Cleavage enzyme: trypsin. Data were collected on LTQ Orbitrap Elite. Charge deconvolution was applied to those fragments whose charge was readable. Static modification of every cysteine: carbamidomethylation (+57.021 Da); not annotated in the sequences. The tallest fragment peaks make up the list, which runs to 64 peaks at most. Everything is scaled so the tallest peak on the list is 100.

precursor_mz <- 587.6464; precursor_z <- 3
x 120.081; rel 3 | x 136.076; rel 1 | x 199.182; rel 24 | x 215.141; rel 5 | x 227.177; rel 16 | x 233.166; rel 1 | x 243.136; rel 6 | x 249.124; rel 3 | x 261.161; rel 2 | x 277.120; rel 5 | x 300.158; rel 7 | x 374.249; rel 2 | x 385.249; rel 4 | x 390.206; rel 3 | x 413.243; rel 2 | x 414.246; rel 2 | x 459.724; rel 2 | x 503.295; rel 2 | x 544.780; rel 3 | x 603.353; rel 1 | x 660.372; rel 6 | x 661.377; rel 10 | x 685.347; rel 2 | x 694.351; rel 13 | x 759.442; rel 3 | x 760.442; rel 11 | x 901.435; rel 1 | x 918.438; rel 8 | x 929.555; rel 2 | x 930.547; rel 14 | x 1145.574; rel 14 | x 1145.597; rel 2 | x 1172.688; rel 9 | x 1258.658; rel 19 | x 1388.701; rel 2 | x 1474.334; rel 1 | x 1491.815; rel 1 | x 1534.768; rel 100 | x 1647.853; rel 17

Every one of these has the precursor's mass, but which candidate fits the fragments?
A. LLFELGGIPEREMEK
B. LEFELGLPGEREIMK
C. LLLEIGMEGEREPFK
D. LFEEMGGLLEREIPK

(A)
b and y ions that find a matching peak: 11 for A, 3 for B, 3 for C and 3 for D.

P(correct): 99%
Ion assignments:
- Imm-F, 120.08
- a(2), 199.18
- int. EL-CO, 215.14
- b(2), 227.18
- int. LF-CO, 233.17
- int. EL, 243.14
- int. FE-CO, 249.12
- int. LF, 261.16
- int. FE, 277.12
- int. ELG, 300.16
- b(3), 374.25
- int. LFE, 390.21
- y(7) 2+, 459.72
- b(4), 503.30
- y(9) 2+, 544.78
- y(12)-H2O 2+, 685.35
- y(12) 2+, 694.35
- y(7), 918.44
- y(10), 1145.57
- y(11), 1258.66
- y(13), 1534.77
- y(14), 1647.85